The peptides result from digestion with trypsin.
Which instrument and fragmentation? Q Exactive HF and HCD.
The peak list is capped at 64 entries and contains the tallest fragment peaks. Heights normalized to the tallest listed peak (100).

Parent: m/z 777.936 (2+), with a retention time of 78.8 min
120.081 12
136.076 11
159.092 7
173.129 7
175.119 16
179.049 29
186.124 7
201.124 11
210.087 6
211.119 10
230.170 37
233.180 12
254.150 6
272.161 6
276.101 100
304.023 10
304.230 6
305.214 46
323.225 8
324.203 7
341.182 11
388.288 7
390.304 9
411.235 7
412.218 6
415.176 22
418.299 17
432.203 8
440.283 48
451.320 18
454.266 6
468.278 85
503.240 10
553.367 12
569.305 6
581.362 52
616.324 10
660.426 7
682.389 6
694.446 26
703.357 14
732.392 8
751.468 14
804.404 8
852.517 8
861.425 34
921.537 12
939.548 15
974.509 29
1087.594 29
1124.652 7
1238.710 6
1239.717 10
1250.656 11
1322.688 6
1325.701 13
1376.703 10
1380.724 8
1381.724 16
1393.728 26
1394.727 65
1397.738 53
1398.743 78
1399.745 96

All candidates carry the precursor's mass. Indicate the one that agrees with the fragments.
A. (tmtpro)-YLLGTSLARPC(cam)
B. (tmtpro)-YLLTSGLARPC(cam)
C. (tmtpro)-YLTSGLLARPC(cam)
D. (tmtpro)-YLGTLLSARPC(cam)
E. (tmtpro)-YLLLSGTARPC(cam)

Answer: A ((tmtpro)-YLLGTSLARPC(cam)).

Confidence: 99%
Fragment assignments:
136.076  Imm-Y
173.129  int(SL-CO)
179.049  y1
201.124  int(SL)
254.150  int(LGT-H2O)
272.161  int(LGT)
276.101  y2
305.214  tag ion
415.176  y3-NH3
432.203  y3
440.283  a1
468.278  b1
503.240  y4
553.367  a2
581.362  b2
616.324  y5
694.446  b3
703.357  y6
751.468  b4
804.404  y7
852.517  b5
861.425  y8
921.537  b6-H2O
939.548  b6
974.509  y9
1087.594  y10